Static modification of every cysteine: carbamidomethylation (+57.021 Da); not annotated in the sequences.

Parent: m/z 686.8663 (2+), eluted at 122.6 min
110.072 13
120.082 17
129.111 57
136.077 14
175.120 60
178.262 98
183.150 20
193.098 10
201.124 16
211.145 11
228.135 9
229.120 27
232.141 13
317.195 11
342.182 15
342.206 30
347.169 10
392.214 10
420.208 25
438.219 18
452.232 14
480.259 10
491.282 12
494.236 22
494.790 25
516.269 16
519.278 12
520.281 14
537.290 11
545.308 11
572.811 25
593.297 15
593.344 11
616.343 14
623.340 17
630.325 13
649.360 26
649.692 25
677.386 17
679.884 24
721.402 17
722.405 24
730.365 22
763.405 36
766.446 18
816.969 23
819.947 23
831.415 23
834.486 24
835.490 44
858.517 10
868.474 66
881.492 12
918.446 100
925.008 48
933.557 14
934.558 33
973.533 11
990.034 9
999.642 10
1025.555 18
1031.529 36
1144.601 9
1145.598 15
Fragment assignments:
  175.120 y1 +R
  347.169 y3 +GD
  494.236 y4 +F
  730.365 y6 +HV
  831.415 y7 +T
  918.446 y8 +S
  1031.529 y9 +L
  516.269 y9++
  572.811 y10++ +I
  630.325 y11++ +D
  229.120 b2 +ID
  342.206 b3 +I
  201.124 a2
  110.072 immonium H
  120.082 immonium F
Proposed sequence: IDILSTHVFGDR (confidence 99%)
Mods: none
Elemental formula: C61H97N17O19
Calculated mass: 1371.7147 Da
Bonds covered: 9 of 11
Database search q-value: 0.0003
Stretches of unproven order: H7-V8, G10-D11

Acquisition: Biological source: Rhizobium etli CFN 42. Experimental condition: strain: CFN42; material: bacteroids from root nodules; setting: symbiosis with Phaseolus vulgaris; time: 18 days post-inoculation. Proteolysis: trypsin. Precursors were fragmented using HCD; instrument: LTQ.